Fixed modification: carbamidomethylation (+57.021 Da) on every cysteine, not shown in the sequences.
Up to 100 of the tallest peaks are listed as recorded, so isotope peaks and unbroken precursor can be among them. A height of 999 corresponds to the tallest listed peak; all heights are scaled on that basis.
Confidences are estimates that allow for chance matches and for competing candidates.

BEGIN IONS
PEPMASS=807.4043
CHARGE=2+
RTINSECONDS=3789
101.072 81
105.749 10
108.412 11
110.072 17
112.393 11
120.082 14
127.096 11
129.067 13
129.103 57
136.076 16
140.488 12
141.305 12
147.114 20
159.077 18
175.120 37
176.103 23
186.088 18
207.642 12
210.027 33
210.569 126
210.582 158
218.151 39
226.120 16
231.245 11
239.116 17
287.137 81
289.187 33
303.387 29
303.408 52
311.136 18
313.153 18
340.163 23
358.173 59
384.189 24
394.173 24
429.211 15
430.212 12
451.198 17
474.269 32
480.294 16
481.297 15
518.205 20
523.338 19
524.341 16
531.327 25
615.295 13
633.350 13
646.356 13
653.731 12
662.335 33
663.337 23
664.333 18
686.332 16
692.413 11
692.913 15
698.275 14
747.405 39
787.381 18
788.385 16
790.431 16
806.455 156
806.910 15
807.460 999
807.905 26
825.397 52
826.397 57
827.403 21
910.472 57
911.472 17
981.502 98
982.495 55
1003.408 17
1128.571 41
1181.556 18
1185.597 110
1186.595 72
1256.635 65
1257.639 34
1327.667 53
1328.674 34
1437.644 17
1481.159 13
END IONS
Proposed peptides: {"TGQAAGFAYTDANKAK": "99%"}
Elemental formula: C70H108N20O24 | Error: +5.9 ppm | Organism: Drosophila melanogaster | Residues the ladder does not order: T1-G2, A12-K14
Assignments: 101.072 is imm Q; 120.082 is imm F; 129.103 is y1-H2O+; 136.076 is imm Y; 147.114 is y1+; 159.077 is b2+; 218.151 is y2+; 287.137 is b3+; 340.163 is b4-H2O+; 358.173 is b4+; 429.211 is b5+; 531.327 is y5+; 615.295 is b7-H2O+; 646.356 is y6+; 686.332 is b8-H2O+; 747.405 is y7+; 910.472 is y8+; 911.472 is y8+ 13C; 981.502 is y9+; 1128.571 is y10+; 1185.597 is y11+; 1186.595 is y11+ 13C; 1256.635 is y12+; 1257.639 is y12+ 13C; 1327.667 is y13+; 1328.674 is y13+ 13C

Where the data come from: The specimen is from Drosophila melanogaster. Protease for the digest: trypsin. The fragmentation method was HCD.